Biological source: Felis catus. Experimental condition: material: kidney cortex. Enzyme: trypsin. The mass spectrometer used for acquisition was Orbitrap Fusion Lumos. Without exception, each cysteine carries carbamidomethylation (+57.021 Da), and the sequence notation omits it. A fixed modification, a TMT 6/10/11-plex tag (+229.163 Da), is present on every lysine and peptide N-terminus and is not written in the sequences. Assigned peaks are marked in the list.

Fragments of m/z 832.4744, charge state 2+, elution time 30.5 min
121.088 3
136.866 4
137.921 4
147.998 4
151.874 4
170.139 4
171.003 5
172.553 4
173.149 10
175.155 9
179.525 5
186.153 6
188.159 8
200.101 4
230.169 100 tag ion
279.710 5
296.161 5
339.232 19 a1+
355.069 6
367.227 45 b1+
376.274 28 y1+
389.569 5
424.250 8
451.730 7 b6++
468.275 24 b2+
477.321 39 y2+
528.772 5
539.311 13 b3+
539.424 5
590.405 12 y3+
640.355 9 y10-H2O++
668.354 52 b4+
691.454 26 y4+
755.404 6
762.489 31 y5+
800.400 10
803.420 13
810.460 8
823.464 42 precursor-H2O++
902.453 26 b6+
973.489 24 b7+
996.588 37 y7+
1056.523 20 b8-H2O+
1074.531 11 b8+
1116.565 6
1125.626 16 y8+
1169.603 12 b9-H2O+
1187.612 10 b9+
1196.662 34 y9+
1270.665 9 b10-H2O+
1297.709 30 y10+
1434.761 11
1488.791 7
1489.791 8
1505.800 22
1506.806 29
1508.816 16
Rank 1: HTAEYAATITK
Est. probability: 0.99
Modifications: only the fixed ones
Molecular formula: C69[13C]8H124N16[15N]2O22
Monoisotopic mass: 1662.9347 Da
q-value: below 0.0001
From protein: Aminopeptidase (ENPEP, A0ABI7YXB6)
Order not fixed by the main ion series: Y5-A6